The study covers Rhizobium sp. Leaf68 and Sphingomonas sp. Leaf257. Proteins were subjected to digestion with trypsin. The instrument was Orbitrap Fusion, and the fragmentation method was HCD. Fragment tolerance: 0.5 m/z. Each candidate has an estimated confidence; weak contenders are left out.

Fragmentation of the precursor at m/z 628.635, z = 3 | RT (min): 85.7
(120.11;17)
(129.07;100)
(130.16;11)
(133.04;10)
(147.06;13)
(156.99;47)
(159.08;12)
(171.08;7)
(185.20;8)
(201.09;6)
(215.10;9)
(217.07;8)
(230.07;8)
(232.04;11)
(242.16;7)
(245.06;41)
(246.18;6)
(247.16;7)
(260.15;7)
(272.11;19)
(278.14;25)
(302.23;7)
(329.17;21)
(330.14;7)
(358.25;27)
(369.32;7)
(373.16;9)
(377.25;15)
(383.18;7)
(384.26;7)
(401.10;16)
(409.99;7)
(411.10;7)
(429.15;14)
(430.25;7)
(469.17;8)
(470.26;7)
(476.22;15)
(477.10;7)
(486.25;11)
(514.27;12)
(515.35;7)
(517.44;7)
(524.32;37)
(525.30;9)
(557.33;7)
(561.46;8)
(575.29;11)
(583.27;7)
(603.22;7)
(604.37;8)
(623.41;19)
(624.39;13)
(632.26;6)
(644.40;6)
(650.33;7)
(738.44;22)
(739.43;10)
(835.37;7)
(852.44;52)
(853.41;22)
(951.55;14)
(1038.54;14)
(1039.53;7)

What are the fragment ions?
147.06 y1 +K
278.14 y2 +M
377.25 y3 +V
524.32 y4 +F
623.41 y5 +V
738.44 y6 +D
852.44 y7 +N
951.55 y8 +V
476.22 y8^2
1038.54 y9 +S
650.33 y11^2 +C[Carbamidomethyl]T
156.99 b2 +GV
272.11 b3 +D
401.10 b4 +E
514.27 b5 +I
260.15 y2-H2O
835.37 y7-NH3
561.46 y10-H2O^2
383.18 b4-H2O
486.25 a5
557.33 a6
129.07 a2 or y1-H2O
373.16 a4 or b7^2
120.11 F immonium
525.30 y4 M+1
739.43 y6 M+1
853.41 y7 M+1
1039.53 y9 M+1

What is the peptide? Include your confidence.
GVDEIAC[Carbamidomethyl]TSVNDVFVMK
ID confidence: 99%